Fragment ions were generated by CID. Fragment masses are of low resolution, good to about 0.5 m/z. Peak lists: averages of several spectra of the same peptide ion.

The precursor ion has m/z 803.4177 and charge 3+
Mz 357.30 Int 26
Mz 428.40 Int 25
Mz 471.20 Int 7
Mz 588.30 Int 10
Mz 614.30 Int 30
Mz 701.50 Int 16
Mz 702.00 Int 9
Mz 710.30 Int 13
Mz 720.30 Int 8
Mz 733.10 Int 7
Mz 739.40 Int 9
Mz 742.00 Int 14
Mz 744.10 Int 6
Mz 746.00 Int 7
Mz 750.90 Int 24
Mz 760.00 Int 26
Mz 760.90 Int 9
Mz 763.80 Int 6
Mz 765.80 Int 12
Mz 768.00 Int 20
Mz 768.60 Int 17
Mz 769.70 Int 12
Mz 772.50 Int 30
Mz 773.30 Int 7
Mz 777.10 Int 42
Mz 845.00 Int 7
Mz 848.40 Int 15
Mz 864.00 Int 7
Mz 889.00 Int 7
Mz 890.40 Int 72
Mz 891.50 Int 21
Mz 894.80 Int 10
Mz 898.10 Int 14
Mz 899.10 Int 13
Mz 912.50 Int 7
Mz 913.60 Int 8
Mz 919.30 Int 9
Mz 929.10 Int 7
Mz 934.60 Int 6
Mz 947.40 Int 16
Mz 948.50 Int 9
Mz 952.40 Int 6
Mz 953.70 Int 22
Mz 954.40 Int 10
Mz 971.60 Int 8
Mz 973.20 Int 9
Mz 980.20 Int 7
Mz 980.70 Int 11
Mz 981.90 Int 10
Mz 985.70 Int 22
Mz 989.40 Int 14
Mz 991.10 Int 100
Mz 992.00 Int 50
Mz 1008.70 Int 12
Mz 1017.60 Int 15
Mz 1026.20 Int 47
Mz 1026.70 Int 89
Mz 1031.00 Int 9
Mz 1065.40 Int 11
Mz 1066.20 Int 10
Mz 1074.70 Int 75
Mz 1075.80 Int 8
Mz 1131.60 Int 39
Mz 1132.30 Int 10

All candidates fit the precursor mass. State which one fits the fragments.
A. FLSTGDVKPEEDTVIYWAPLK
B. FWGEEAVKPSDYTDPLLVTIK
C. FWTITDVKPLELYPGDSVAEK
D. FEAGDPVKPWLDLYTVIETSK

(A)

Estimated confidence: very high, 99%
Interpreted peaks:
357.30 → y3
428.40 → y4
614.30 → y5
777.10 → y6
890.40 → y7
989.40 → y8
845.00 → y14++
894.80 → y15++
980.70 → y17++
1031.00 → y18++
1074.70 → y19++
720.30 → b7
848.40 → b8
710.30 → b13++
760.00 → b14++
898.10 → b16++
991.10 → b17++
1026.70 → b18++
701.50 → b13-H2O++
750.90 → b14-H2O++
889.00 → b16-H2O++
1017.60 → b18-H2O++
971.60 → y8-H2O or y17-H2O++
891.50 → y7 isotope